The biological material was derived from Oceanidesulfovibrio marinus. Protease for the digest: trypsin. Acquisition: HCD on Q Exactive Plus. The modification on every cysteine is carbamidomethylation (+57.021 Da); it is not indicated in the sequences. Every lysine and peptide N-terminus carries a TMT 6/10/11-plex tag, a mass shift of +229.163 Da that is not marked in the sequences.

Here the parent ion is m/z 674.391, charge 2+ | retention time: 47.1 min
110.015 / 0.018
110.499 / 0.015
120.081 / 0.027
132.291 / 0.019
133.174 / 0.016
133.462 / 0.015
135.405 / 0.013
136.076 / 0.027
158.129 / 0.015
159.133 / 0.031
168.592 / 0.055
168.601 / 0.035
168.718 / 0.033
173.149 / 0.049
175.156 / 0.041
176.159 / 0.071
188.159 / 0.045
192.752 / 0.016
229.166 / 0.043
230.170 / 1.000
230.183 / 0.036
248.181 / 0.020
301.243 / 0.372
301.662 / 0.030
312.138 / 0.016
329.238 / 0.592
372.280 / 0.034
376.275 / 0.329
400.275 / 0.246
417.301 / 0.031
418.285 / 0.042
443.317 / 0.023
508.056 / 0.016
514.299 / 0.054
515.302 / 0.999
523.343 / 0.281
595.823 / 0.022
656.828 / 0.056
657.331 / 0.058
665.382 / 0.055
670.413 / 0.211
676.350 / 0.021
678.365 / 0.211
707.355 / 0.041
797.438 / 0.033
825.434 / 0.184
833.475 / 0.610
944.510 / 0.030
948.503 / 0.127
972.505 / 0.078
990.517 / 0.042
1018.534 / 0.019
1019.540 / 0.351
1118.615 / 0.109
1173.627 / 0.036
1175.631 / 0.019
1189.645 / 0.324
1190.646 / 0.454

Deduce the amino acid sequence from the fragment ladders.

The precursor ion (m/z 674.391, charge 2+) has a neutral mass of 1346.767 Da.

y series read C-terminus first; origin at water plus a proton (19.018):
y1 376.275: +357.257 = K(+229.16)
y2 523.343: +147.068 = F
y3 670.413: +147.070 = F
y4 833.475: +163.062 = Y
y5 948.503: +115.028 = D
y6 1019.540: +71.037 = A
Mass difference, last y ion to MH+: 328.23 = V with the terminal +229.16

From the N-terminus, the b series, with one proton (1.007) as its origin:
b1 329.238: +328.231 = V with the terminal +229.16
b2 400.275: +71.037 = A
b3 515.302: +115.027 = D
b4 678.365: +163.063 = Y
b5 825.434: +147.069 = F
b6 972.505: +147.071 = F
From the final b ion to the whole peptide (MH+ minus water): 357.26 = K(+229.16)

We match the spectrum to VADYFFK, calculated mass 1346.764 Da.

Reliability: 99%
Matched peaks:
* 120.081 = Imm-F
* 136.076 = Imm-Y
* 230.170 = whole tag
* 301.243 = a1
* 329.238 = b1
* 372.280 = a2
* 376.275 = y1
* 400.275 = b2
* 515.302 = b3
* 523.343 = y2
* 665.382 = parent-H2O 2+
* 670.413 = y3
* 678.365 = b4
* 797.438 = a5
* 825.434 = b5
* 833.475 = y4
* 944.510 = a6
* 948.503 = y5
* 972.505 = b6
* 1019.540 = y6